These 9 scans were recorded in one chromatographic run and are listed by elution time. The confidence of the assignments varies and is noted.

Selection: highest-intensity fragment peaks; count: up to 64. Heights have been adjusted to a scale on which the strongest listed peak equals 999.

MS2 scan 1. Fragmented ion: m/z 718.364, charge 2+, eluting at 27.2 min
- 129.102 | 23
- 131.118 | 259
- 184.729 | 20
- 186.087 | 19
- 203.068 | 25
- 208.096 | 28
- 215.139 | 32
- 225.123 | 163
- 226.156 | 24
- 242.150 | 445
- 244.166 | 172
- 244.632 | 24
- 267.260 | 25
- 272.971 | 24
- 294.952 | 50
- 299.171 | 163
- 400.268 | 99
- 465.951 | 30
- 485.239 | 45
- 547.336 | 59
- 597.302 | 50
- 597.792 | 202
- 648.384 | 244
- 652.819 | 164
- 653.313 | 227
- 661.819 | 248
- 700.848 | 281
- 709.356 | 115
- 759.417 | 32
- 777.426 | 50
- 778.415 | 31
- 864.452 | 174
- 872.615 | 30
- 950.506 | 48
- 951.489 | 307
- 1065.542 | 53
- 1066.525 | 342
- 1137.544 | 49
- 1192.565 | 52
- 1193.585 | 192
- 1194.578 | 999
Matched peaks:
m/z 244.166: y2 +PK
m/z 400.268: y3 +R
m/z 547.336: y4 +F
m/z 648.384: y5 +T
m/z 777.426: y6 +Q[Deamidated]
m/z 864.452: y7 +S
m/z 951.489: y8 +S
m/z 1066.525: y9 +D
m/z 1137.544: y10 +A
m/z 1194.578: y11 +G
m/z 597.792: y11²⁺
m/z 661.819: y12²⁺ +Q
m/z 242.150: b2 +LQ
m/z 299.171: b3 +G
m/z 485.239: b5 +AD
m/z 1192.565: b11
m/z 129.102: y1-H2O
m/z 226.156: y2-H2O
m/z 759.417: y6-H2O
m/z 652.819: y12-H2O²⁺
m/z 653.313: y12-NH3²⁺
m/z 225.123: b2-NH3
m/z 709.356: prec-H2O²⁺
m/z 186.087: internal QG
m/z 203.068: internal DS
Match: LQGADSSQ[Deamidated]TFRPK (high)

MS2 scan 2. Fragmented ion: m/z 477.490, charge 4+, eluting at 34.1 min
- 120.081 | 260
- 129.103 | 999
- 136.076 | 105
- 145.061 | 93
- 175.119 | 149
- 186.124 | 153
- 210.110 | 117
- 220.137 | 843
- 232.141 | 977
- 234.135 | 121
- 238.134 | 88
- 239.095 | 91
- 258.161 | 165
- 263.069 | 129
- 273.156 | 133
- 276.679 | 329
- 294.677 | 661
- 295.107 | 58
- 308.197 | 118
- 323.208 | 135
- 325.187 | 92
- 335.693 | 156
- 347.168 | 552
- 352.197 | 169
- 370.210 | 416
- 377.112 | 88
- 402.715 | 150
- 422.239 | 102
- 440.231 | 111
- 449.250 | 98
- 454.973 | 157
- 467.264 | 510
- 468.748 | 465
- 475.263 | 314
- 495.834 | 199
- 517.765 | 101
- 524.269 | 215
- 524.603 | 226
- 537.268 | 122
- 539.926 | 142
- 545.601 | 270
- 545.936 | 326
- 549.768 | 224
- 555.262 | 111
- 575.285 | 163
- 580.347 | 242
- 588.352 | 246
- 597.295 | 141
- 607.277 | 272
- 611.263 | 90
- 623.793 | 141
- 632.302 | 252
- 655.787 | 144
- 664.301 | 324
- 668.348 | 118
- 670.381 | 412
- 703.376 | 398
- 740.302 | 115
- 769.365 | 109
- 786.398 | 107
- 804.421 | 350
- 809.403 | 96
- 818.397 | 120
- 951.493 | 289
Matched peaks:
m/z 175.119: y1 +R
m/z 232.141: y2 +G
m/z 347.168: y3 +D
m/z 475.263: y4 +K
m/z 238.134: y4²⁺
m/z 588.352: y5 +L
m/z 294.677: y5²⁺
m/z 703.376: y6 +D
m/z 804.421: y7 +T
m/z 402.715: y7²⁺
m/z 951.493: y8 +F
m/z 549.768: y9²⁺ +M[Oxidation]
m/z 607.277: y10²⁺ +D
m/z 664.301: y11²⁺ +N
m/z 769.365: y13²⁺ +PI
m/z 545.601: y14³⁺ +P
m/z 145.061: b2 +SG
m/z 273.156: b3 +K
m/z 370.210: b4 +P
m/z 467.264: b5 +P
m/z 234.135: b5²⁺
m/z 580.347: b6 +I
m/z 517.765: y9-CH4SO²⁺
m/z 575.285: y10-CH4SO²⁺
m/z 632.302: y11-CH4SO²⁺
m/z 655.787: y11-NH3²⁺
m/z 352.197: b4-H2O
m/z 449.250: b5-H2O
m/z 186.124: internal GK
m/z 263.069: internal DM[Oxidation]
m/z 308.197: internal PPI
m/z 323.208: internal KPP
m/z 325.187: internal PIN
m/z 377.112: internal NDM[Oxidation]
m/z 422.239: internal PPIN
m/z 537.268: internal PPIND
m/z 120.081: imm(F)
m/z 545.936: y14³⁺ isotope
Match: SGKPPINDM[Oxidation]FTDLKDGR (high)

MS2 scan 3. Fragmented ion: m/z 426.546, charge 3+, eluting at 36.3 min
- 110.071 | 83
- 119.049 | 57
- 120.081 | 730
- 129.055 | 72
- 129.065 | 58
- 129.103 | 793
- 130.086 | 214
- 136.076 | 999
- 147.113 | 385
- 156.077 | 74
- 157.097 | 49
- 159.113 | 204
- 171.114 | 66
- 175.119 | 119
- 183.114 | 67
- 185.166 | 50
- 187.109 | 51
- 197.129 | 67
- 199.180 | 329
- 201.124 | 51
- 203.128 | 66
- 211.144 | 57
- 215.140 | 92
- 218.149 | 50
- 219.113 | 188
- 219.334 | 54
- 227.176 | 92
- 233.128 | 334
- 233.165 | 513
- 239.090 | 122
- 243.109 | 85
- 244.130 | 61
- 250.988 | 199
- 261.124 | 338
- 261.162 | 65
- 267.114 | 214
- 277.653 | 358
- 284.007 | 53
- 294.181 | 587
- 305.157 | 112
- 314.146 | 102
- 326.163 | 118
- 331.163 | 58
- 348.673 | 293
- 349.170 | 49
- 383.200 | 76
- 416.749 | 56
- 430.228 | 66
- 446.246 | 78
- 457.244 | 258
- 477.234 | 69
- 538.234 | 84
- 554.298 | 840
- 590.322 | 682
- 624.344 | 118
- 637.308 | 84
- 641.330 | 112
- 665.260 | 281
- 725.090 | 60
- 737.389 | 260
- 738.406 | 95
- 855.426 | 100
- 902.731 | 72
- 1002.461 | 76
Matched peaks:
m/z 147.113: y1 +K
m/z 294.181: y2 +F
m/z 457.244: y3 +Y
m/z 554.298: y4 +P
m/z 277.653: y4²⁺
m/z 641.330: y5 +S
m/z 855.426: y7 +DV
m/z 538.234: b4
m/z 637.308: b5 +V
m/z 129.103: y1-H2O
m/z 130.086: y1-NH3
m/z 267.114: a2
m/z 159.113: internal VS-CO
m/z 187.109: internal VS
m/z 233.128: internal PY-CO
m/z 244.130: internal KD
m/z 261.124: internal PY
m/z 430.228: internal KDVS
m/z 120.081: imm(F)
m/z 136.076: imm(Y)
Match: YMKDVSPYFK (high)

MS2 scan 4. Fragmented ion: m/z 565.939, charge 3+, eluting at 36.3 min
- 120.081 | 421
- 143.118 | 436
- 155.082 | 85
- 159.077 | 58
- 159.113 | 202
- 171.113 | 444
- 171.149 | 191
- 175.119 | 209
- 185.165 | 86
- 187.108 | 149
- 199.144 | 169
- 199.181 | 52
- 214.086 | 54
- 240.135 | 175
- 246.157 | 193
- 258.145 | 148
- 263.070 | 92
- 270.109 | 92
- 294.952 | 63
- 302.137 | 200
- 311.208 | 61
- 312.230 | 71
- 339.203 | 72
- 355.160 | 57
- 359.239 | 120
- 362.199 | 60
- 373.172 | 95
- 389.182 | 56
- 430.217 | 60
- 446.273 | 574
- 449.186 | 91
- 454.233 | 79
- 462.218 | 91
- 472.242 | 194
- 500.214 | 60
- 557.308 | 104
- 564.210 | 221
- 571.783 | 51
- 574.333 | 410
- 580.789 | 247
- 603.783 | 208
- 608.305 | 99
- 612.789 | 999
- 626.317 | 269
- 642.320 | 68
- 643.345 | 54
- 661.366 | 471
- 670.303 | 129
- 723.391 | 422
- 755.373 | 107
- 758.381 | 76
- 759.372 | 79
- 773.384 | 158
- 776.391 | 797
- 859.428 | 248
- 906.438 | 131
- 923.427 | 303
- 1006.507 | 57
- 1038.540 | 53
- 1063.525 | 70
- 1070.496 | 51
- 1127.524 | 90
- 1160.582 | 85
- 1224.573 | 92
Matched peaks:
m/z 175.119: y1 +R
m/z 246.157: y2 +A
m/z 359.239: y3 +L
m/z 446.273: y4 +S
m/z 574.333: y5 +Q
m/z 661.366: y6 +S
m/z 776.391: y7 +D
m/z 923.427: y8 +M[Oxidation]
m/z 462.218: y8²⁺
m/z 1070.496: y9 +F
m/z 1127.524: y10 +G
m/z 1224.573: y11 +P
m/z 612.789: y11²⁺
m/z 670.303: y12²⁺ +D
m/z 171.113: b2 +VA
m/z 258.145: b3 +S
m/z 472.242: b5 +VD
m/z 626.317: b7 +PG
m/z 773.384: b8 +F
m/z 557.308: y5-NH3
m/z 758.381: y7-H2O
m/z 759.372: y7-NH3
m/z 859.428: y8-CH4SO
m/z 430.217: y8-CH4SO²⁺
m/z 1063.525: y10-CH4SO
m/z 580.789: y11-CH4SO²⁺
m/z 603.783: y11-H2O²⁺
m/z 240.135: b3-H2O
m/z 339.203: b4-H2O
m/z 454.233: b5-H2O
m/z 608.305: b7-H2O
m/z 755.373: b8-H2O
m/z 143.118: a2
m/z 155.082: internal PG
m/z 159.077: internal AS
m/z 159.113: internal SV-CO
m/z 187.108: internal SV
m/z 263.070: internal M[Oxidation]D
m/z 270.109: internal DPG
m/z 302.137: internal SVD
m/z 373.172: internal ASVD
m/z 449.186: internal PGFM[Oxidation]
m/z 564.210: internal PGFM[Oxidation]D
m/z 120.081: imm(F)
Match: VASVDPGFM[Oxidation]DSQSLAR (high)

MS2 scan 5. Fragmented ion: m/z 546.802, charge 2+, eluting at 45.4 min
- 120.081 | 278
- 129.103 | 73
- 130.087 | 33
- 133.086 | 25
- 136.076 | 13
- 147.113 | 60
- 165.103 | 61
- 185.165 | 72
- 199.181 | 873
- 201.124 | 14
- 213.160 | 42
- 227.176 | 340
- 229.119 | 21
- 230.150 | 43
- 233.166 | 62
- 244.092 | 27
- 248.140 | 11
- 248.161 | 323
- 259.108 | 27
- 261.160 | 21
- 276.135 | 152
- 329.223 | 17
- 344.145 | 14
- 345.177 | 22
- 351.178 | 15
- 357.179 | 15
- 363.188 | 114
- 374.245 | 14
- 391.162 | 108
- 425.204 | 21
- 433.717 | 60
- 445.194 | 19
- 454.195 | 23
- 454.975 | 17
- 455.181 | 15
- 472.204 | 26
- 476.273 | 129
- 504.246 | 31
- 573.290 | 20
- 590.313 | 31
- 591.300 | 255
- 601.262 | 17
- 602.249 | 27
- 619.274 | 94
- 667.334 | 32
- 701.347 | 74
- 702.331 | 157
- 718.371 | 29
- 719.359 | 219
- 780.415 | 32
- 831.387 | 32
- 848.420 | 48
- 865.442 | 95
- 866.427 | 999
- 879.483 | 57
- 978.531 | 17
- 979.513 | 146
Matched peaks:
m/z 147.113: y1 +K
m/z 248.161: y2 +T
m/z 363.188: y3 +D
m/z 476.273: y4 +L
m/z 591.300: y5 +N[Deamidated]
m/z 719.359: y6 +Q
m/z 866.427: y7 +F
m/z 433.717: y7²⁺
m/z 979.513: y8 +L
m/z 227.176: b2 +LL
m/z 374.245: b3 +F
m/z 129.103: y1-H2O
m/z 130.087: y1-NH3
m/z 230.150: y2-H2O
m/z 345.177: y3-H2O
m/z 573.290: y5-H2O
m/z 701.347: y6-H2O
m/z 702.331: y6-NH3
m/z 351.178: y6-H2O²⁺
m/z 848.420: y7-H2O
m/z 425.204: y7-NH3²⁺
m/z 199.181: a2
m/z 201.124: internal N[Deamidated]L-CO
m/z 229.119: internal N[Deamidated]L
m/z 233.166: internal LF-CO
m/z 244.092: internal QN[Deamidated]
m/z 248.140: internal FQ-CO
m/z 261.160: internal LF
m/z 276.135: internal FQ
m/z 344.145: internal N[Deamidated]LD
m/z 357.179: internal QN[Deamidated]L
m/z 391.162: internal FQN[Deamidated]
m/z 445.194: internal N[Deamidated]LDT
m/z 472.204: internal QN[Deamidated]LD
m/z 504.246: internal LFQN[Deamidated]
m/z 120.081: imm(F)
Match: LLFQN[Deamidated]LDTK (fairly high)

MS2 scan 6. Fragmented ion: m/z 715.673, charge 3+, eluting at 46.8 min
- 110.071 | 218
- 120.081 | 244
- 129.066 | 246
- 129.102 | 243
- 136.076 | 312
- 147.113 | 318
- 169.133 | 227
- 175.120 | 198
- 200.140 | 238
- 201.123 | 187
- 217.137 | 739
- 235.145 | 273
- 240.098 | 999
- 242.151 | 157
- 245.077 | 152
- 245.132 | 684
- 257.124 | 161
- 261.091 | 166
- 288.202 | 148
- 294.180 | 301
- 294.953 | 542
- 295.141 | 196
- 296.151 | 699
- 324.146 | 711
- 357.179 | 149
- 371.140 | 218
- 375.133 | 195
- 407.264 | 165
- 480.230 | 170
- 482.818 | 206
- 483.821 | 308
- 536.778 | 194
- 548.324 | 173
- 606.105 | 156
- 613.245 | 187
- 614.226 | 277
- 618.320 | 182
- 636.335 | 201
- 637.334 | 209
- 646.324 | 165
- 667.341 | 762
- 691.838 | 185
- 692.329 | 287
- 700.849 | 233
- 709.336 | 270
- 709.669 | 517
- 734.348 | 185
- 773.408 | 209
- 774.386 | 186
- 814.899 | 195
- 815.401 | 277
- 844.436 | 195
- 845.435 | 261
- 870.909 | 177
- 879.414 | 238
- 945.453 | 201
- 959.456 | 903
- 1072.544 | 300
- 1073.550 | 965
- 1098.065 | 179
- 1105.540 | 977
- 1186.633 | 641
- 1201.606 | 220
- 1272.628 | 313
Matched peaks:
m/z 147.113: y1 +K
m/z 294.180: y2 +F
m/z 407.264: y3 +I
m/z 636.335: y5 +ND
m/z 773.408: y6 +H
m/z 844.436: y7 +A
m/z 959.456: y8 +D
m/z 480.230: y8²⁺
m/z 1072.544: y9 +I
m/z 536.778: y9²⁺
m/z 1201.606: y10 +E
m/z 1272.628: y11 +A
m/z 700.849: y12²⁺ +Q
m/z 814.899: y14²⁺ +DI
m/z 257.124: b2 +QQ
m/z 129.102: y1-H2O
m/z 618.320: y5-H2O
m/z 691.838: y12-H2O²⁺
m/z 692.329: y12-NH3²⁺
m/z 240.098: b2-NH3
m/z 371.140: b3-NH3
m/z 613.245: b5-H2O
m/z 614.226: b5-NH3
m/z 709.336: prec-H2O³⁺
m/z 709.669: prec-NH3³⁺
m/z 357.179: internal QDI
m/z 375.133: internal MQD
m/z 110.071: imm(H)
m/z 120.081: imm(F)
m/z 637.334: y5 isotope
m/z 815.401: y14²⁺ isotope
m/z 845.435: y7 isotope
m/z 1073.550: y9 isotope
Match: QQMQDIQAEIDAHNDIFK with an M+1 precursor (medium); else QQMQ[Deamidated]DIQAEIDAHNDIFK (very low)

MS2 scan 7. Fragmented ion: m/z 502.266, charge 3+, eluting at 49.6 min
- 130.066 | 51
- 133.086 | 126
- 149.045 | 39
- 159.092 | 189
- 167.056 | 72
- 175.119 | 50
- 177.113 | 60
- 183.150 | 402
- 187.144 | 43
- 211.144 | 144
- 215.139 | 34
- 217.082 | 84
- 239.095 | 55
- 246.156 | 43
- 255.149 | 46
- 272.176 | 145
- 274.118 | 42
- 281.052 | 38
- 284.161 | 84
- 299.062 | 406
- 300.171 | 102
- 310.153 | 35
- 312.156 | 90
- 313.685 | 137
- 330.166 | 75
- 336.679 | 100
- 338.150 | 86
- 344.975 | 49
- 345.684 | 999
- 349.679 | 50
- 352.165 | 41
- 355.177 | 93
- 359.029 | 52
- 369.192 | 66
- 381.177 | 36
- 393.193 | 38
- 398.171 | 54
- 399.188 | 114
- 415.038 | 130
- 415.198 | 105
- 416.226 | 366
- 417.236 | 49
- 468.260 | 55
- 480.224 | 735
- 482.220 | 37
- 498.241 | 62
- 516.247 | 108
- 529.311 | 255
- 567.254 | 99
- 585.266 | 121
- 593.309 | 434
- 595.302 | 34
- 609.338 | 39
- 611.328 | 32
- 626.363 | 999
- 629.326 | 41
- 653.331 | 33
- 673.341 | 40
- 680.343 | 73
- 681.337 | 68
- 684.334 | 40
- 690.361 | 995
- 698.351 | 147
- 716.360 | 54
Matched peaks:
m/z 175.119: y1 +R
m/z 246.156: y2 +A
m/z 393.193: y3 +M[Oxidation]
m/z 480.224: y4 +S
m/z 593.309: y5 +L
m/z 690.361: y6 +P
m/z 345.684: y6²⁺
m/z 300.171: b2 +WL
m/z 415.198: b3 +D
m/z 516.247: b4 +T
m/z 629.326: b5 +L
m/z 716.360: b6 +S
m/z 416.226: y4-CH4SO
m/z 529.311: y5-CH4SO
m/z 626.363: y6-CH4SO
m/z 673.341: y6-NH3
m/z 313.685: y6-CH4SO²⁺
m/z 336.679: y6-H2O²⁺
m/z 498.241: b4-H2O
m/z 698.351: b6-H2O
m/z 272.176: a2
m/z 183.150: internal PL-CO
m/z 187.144: internal TL-CO
m/z 211.144: internal PL
m/z 215.139: internal TL
m/z 217.082: internal DT
m/z 284.161: internal SVP
m/z 312.156: internal LDT-H2O
m/z 330.166: internal LDT
m/z 159.092: imm(W)
Match: WLDTLSVPLSM[Oxidation]AR (high)

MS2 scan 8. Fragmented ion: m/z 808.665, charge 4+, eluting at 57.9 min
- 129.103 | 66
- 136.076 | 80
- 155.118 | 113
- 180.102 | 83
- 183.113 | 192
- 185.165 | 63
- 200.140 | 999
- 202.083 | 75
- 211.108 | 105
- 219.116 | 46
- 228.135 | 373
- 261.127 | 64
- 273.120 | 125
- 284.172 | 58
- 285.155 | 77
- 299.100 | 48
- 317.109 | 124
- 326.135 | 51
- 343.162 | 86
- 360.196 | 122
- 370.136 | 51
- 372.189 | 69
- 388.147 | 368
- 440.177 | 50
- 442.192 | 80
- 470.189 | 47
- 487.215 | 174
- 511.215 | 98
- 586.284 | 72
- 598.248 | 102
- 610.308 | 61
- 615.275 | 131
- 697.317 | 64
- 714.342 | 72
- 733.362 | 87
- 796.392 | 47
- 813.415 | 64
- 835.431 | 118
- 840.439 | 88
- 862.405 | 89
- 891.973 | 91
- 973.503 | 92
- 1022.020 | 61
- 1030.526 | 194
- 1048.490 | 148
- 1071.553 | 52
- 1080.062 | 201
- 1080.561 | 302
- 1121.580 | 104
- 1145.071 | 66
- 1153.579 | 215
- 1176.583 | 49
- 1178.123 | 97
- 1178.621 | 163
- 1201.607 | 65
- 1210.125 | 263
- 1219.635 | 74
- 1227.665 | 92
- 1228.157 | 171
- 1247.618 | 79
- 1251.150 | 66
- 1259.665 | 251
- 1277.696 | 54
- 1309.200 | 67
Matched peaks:
m/z 284.172: y2 +HK
m/z 733.362: y6
m/z 862.405: y7 +E
m/z 1048.490: y8 +W
m/z 1176.583: y9 +K
m/z 1247.618: y10 +A
m/z 835.431: y13²⁺ +FFK
m/z 891.973: y14²⁺ +I
m/z 973.503: y15²⁺ +Y
m/z 1030.526: y16²⁺ +N
m/z 1080.062: y17²⁺ +V
m/z 1153.579: y18²⁺ +M[Oxidation]
m/z 1210.125: y19²⁺ +I
m/z 1259.665: y20²⁺ +V
m/z 1309.200: y21²⁺ +V
m/z 228.135: b2 +NL
m/z 343.162: b3 +D
m/z 615.275: b6 +SNA
m/z 714.342: b7 +V
m/z 813.415: b8 +V
m/z 129.103: y1-H2O
m/z 1022.020: y16-NH3²⁺
m/z 1071.553: y17-NH3²⁺
m/z 1121.580: y18-CH4SO²⁺
m/z 1145.071: y18-NH3²⁺
m/z 1178.123: y19-CH4SO²⁺
m/z 1201.607: y19-NH3²⁺
m/z 1251.150: y20-NH3²⁺
m/z 211.108: b2-NH3
m/z 326.135: b3-NH3
m/z 598.248: b6-NH3
m/z 697.317: b7-NH3
m/z 796.392: b8-NH3
m/z 200.140: a2
m/z 202.083: internal SN
m/z 261.127: internal IM[Oxidation]
m/z 273.120: internal SNA
m/z 285.155: internal NAV
m/z 299.100: internal DSN-H2O
m/z 317.109: internal DSN
m/z 360.196: internal VIM[Oxidation]
m/z 372.189: internal SNAV
m/z 388.147: internal DSNA
m/z 136.076: imm(Y)
m/z 1080.561: y17²⁺ isotope
m/z 1178.621: y19-CH4SO²⁺ isotope
Match: NLDSNAVVIM[Oxidation]VNYIFFKAKWETSFNHK (high)

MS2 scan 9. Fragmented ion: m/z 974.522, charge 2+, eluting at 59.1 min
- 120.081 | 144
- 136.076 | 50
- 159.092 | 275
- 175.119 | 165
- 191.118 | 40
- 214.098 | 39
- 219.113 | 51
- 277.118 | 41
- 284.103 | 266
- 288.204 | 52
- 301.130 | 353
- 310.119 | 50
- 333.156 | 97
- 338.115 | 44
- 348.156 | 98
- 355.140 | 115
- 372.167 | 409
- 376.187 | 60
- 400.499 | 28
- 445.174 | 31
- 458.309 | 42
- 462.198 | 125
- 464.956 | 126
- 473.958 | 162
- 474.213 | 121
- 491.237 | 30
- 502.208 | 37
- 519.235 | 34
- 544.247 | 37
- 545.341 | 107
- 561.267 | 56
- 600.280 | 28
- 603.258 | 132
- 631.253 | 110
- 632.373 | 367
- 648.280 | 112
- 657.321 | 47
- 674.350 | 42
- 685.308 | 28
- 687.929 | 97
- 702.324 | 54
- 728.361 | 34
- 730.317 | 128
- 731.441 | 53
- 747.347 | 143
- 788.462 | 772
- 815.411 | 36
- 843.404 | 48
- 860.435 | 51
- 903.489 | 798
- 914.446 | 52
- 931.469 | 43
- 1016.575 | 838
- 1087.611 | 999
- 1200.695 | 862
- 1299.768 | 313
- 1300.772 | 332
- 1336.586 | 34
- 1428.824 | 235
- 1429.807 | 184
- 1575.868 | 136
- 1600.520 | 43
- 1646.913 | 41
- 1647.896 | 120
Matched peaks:
m/z 175.119: y1 +R
m/z 288.204: y2 +L
m/z 458.309: y4 +GI
m/z 545.341: y5 +S
m/z 632.373: y6 +S
m/z 731.441: y7 +V
m/z 788.462: y8 +G
m/z 903.489: y9 +D
m/z 1016.575: y10 +L
m/z 1087.611: y11 +A
m/z 1200.695: y12 +L
m/z 1299.768: y13 +V
m/z 1575.868: y15 +FE
m/z 1646.913: y16 +A
m/z 301.130: b2 +WN
m/z 372.167: b3 +A
m/z 519.235: b4 +F
m/z 648.280: b5 +E
m/z 747.347: b6 +V
m/z 860.435: b7 +L
m/z 931.469: b8 +A
m/z 284.103: b2-NH3
m/z 355.140: b3-NH3
m/z 502.208: b4-NH3
m/z 631.253: b5-NH3
m/z 730.317: b6-NH3
m/z 843.404: b7-NH3
m/z 914.446: b8-NH3
m/z 491.237: a4
m/z 191.118: internal AF-CO
m/z 219.113: internal AF
m/z 277.118: internal FE
m/z 333.156: internal NAF
m/z 348.156: internal AFE
m/z 376.187: internal FEV
m/z 462.198: internal NAFE
m/z 120.081: imm(F)
m/z 159.092: imm(W)
m/z 1300.772: y13 isotope
Match: WNAFEVLALDGVSSGILR with an M+1 precursor (fairly high)

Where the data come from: The biological material was derived from Homo sapiens. The digesting enzyme was trypsin. Fragmentation = HCD.